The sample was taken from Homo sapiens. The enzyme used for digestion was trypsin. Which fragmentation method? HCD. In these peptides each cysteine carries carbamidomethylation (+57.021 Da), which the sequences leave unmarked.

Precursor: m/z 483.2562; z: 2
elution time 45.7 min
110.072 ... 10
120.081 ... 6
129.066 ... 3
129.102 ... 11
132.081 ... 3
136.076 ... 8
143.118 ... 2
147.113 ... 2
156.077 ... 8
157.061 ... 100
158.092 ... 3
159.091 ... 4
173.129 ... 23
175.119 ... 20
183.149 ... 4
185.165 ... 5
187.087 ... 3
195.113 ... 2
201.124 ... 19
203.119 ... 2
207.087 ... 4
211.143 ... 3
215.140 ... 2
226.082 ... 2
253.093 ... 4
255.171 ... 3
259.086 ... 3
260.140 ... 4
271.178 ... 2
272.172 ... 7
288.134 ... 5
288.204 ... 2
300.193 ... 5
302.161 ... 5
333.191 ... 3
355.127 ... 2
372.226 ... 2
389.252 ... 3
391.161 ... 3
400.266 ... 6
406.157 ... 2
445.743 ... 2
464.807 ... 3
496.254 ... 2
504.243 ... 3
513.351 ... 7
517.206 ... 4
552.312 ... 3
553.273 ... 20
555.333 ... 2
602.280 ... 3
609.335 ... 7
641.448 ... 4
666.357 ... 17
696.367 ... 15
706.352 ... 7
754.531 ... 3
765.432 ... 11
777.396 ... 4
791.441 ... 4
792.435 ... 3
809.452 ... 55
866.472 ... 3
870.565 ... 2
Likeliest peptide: [+42.0106]-GGISGYTLR (99%)
Theoretical neutral mass: 964.4978 Da | Share of listed intensity explained: 56% | Protein match: Coagulation factor XI (F11, P03951) | Protein's organism: Homo sapiens | Observed mass: 964.498 Da
Fragment annotation: 129.07 a2+ | 136.08 Imm-Y | 157.06 b2+ | 158.09 y1-NH3+ | 173.13 int. IS-CO | 175.12 y1+ | 201.12 int. IS | 215.14 int. TL | 271.18 y2-NH3+ | 288.20 y2+ | 372.23 y3-NH3+ | 389.25 y3+ | 552.31 y4+ | 609.34 y5+ | 696.37 y6+ | 791.44 y7-H2O+ | 809.45 y7+ | 866.47 y8+